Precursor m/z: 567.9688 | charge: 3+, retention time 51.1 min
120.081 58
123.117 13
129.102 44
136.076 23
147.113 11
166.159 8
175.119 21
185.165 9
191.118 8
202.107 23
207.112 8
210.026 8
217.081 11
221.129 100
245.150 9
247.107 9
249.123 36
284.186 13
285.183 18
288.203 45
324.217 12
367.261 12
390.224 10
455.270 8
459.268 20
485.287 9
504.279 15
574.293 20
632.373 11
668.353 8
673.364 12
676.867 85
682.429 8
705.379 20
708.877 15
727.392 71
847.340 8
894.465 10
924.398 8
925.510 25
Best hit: TFTPSREPLVDNLGR (90%)
Mods: none | Calculated mass: 1700.8846 Da | Error: -0.0 ppm | Share of listed intensity explained: 50% | Bond coverage: 6 of 14 | Protein: 30S ribosomal protein S9 (Esi_0251_0005, D7FTJ8) | Position in protein: 175-189 | Organism: Ectocarpus siliculosus | Order not fixed by the main ion series: T1-F2, P4-L9, N12-G14
Annotated peaks:
mz,ion
120.081,imm(F)
175.119,y1
221.129,a2
249.123,b2
459.268,y4
574.293,y5
668.353,y12-NH3++
673.364,y6
676.867,y12++
727.392,y13++

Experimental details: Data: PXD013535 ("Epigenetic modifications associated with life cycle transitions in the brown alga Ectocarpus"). The sample was obtained from Ectocarpus siliculosus. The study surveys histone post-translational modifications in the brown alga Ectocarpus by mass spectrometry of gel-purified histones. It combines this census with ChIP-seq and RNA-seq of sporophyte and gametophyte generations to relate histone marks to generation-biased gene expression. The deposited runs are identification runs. Experimental condition: strain: Ec32; material: histones from isolated nuclei; extract: acid-extracted histones, SDS-PAGE gel band, protease digest. Proteins were digested with trypsin. The measurements used Q Exactive HF-X as the mass spectrometer and HCD for fragmentation.